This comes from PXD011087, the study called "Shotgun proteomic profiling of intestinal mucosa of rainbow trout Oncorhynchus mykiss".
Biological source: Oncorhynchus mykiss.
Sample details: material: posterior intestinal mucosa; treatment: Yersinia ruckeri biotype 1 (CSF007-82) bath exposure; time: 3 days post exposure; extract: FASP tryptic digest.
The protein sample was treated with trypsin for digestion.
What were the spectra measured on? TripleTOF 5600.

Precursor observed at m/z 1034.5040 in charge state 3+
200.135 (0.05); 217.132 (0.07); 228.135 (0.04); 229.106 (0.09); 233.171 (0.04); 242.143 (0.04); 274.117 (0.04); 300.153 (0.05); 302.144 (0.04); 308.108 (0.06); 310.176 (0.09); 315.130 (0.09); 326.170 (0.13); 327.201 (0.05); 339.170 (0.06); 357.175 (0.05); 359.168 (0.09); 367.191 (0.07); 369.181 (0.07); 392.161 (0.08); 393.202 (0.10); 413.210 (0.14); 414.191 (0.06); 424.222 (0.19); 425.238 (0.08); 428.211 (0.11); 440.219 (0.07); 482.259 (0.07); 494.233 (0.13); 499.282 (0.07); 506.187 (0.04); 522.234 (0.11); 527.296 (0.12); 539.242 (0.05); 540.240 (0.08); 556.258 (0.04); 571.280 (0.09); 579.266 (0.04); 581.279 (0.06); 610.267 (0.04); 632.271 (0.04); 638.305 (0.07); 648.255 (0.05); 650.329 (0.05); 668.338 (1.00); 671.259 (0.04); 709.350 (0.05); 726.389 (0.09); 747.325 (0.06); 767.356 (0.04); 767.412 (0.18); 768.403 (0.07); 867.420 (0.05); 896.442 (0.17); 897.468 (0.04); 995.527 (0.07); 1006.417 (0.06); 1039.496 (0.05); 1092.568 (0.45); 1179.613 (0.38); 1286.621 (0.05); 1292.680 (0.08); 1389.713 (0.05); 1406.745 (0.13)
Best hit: VAENLQAGTC[Carbamidomethyl]FINNYNISPVEVPFGGYK
ID confidence: confident, 99%
Other contenders: nothing close
Monoisotopic mass: 3100.4964 Da
Precursor mass error: -2.0 ppm
Matched intensity: 67%
Cleavages seen: 15 of 27
Ion assignments: 228.135 NL internal | 300.153 b3 | 308.108 C[Carbamidomethyl]F internal | 310.176 y2 | 315.130 AEN internal | 326.170 PVE internal | 357.175 ENL internal | 359.168 PFGG internal | 367.191 y3 | 414.191 b4 | 424.222 y4 | 425.238 PVEV internal | 428.211 AENL internal | 440.219 y8-NH3++ | 522.234 TC[Carbamidomethyl]FI internal | 571.280 y5 | 638.305 b6-NH3 | 668.338 y6 | 709.350 b7-NH3 | 726.389 b7 | 767.412 y7 | 867.420 b9-NH3 | 896.442 y8 | 995.527 y9 | 1092.568 y10 | 1179.613 y11 | 1286.621 b12-H2O | 1292.680 y12 | 1389.713 y13-NH3 | 1406.745 y13